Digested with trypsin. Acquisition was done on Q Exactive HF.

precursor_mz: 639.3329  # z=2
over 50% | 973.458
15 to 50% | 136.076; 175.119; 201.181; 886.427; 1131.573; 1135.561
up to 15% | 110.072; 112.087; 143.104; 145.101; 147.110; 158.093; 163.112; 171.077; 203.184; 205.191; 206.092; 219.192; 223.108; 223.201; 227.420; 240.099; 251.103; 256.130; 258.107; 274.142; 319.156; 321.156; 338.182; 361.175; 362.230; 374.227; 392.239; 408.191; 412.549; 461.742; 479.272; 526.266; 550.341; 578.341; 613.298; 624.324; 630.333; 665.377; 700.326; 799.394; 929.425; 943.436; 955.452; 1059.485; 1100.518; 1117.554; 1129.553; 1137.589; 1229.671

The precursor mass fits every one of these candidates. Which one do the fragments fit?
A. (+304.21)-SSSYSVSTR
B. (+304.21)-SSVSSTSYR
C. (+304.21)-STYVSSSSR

B = (+304.21)-SSVSSTSYR. Compare the matched b and y ions: 5 for A, 11 for B and 3 for C.

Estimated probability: 99%
Labelled peaks: immonium R-NH3 (112.087), immonium Y (136.076), y1-NH3 (158.093), y1 (175.119), y2-NH3 (321.156), y2 (338.182), b1 (392.239), y3-NH3 (408.191), b2 (479.272), y4 (526.266), b3 (578.341), y5 (613.298), precursor-H2O++ (630.333), b4 (665.377), y6 (700.326), y7 (799.394), y8 (886.427)